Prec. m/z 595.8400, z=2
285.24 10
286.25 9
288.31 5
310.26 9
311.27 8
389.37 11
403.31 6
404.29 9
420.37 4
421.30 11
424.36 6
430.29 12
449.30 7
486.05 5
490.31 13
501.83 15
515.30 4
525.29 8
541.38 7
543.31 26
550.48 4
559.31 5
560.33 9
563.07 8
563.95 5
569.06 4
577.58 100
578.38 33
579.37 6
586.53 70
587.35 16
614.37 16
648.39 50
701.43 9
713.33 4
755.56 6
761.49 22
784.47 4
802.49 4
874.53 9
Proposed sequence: STQLLASTTLR (confidence 0.99)
Mods: none
Precursor error: -1.0 ppm
Share of listed intensity explained: 69%
Order not shown by the fragments: S1-T2, L10-R11
Fragment annotation:
285.24 10 unknown
286.25 9 unknown
288.31 5 y(2)
310.26 9 unknown
311.27 8 unknown
389.37 11 y(3)
403.31 6 unknown
404.29 9 unknown
420.37 4 unknown
421.30 11 unknown
424.36 6 unknown
430.29 12 b(4)
449.30 7 unknown
486.05 5 unknown
490.31 13 y(4)
501.83 15 y(9) 2+
515.30 4 a(5)
525.29 8 b(5)-H2O
541.38 7 unknown
543.31 26 b(5)
550.48 4 unknown
559.31 5 y(5)-H2O
560.33 9 y(5)-NH3
563.07 8 unknown
563.95 5 unknown
569.06 4 unknown
577.58 100 y(5)
578.38 33 unknown
579.37 6 unknown
586.53 70 prec-H2O 2+
587.35 16 unknown
614.37 16 b(6)
648.39 50 y(6)
701.43 9 b(7)
713.33 4 unknown
755.56 6 unknown
761.49 22 y(7)
784.47 4 b(8)-H2O
802.49 4 b(8)
874.53 9 y(8)

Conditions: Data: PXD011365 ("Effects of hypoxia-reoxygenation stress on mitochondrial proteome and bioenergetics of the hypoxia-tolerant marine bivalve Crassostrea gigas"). Sample source (organism): Magallana gigas. Sample conditions: material: gill mitochondria; extract: phosphoprotein-enriched mitochondrial proteins. Digest: trypsin. Fragments were measured at unit resolution, so match them within 0.5 m/z.